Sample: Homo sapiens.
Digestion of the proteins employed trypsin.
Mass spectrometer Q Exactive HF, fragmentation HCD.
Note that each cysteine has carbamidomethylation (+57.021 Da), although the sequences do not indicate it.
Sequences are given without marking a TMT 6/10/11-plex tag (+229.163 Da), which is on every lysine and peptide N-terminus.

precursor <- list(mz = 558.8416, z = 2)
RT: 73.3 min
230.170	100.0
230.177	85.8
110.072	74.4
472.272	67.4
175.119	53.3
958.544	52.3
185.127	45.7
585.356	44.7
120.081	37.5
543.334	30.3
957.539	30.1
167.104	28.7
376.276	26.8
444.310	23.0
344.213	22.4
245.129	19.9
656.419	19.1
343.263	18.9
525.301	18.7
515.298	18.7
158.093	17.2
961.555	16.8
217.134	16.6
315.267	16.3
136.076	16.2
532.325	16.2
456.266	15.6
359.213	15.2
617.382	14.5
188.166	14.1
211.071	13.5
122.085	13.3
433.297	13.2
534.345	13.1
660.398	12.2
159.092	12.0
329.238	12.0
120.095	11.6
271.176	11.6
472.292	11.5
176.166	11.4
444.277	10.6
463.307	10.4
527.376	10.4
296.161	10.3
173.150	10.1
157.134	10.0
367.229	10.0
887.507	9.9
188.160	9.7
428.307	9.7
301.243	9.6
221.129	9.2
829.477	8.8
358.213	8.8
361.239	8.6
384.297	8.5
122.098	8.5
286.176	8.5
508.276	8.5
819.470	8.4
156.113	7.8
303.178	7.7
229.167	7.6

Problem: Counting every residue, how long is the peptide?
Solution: 7 residues in total.

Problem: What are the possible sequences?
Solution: NQLPFLR (very high, 98%)

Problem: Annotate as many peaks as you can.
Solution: 230.170 tag ion | 472.272 b2 | 175.119 y1 | 585.356 b3 | 120.081 F immonium | 344.213 b1 | 515.298 y4-NH3 | 158.093 y1-NH3 | 532.325 y4 | 271.176 y2-NH3 | 444.277 a2 | 829.477 b5 | 358.213 internal LPF

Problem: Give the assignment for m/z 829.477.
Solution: That's b5 at m/z 829.477, in other words the first 5 residues (NQLPF), charge 1+.

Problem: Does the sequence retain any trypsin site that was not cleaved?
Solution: It has none.

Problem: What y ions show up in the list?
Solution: y1 and y4.